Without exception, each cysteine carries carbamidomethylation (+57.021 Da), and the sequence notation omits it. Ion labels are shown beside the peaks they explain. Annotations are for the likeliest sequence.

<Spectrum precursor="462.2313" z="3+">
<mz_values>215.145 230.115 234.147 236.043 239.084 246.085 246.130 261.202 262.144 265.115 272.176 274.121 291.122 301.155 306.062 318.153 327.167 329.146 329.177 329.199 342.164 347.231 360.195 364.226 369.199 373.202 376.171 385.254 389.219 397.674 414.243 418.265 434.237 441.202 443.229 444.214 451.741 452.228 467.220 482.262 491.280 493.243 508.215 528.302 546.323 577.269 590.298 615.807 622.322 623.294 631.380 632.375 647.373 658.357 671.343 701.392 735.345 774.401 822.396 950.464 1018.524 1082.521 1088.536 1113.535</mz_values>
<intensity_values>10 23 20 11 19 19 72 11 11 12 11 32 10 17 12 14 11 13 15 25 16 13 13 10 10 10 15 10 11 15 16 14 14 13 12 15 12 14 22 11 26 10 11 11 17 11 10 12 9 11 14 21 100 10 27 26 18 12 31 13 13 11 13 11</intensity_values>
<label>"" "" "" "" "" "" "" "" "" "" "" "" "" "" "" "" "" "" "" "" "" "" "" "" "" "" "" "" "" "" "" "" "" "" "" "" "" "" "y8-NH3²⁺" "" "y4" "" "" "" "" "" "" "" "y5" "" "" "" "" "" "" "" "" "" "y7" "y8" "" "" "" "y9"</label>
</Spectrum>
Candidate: GLTYQEAMESKK (prob. 90%)
Formula: C59H97N15O21S | Calculated mass: 1383.6704 Da | Mass error: +1.2 ppm | Backbone bonds with an ion: 5 of 11 | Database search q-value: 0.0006 | Protein: Large ribosomal subunit protein mL60 (MRPL31, P14063) | Location: 58-69 | Protein's organism: Saccharomyces cerevisiae

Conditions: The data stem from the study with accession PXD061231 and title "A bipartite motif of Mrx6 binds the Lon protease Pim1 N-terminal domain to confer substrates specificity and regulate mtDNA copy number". Organism(s): Saccharomyces cerevisiae. Conditions of this sample: material: mitochondria. enzyme=trypsin. Instrument | impact II. Fragments with a clear isotope pattern were recalculated as singly charged ions.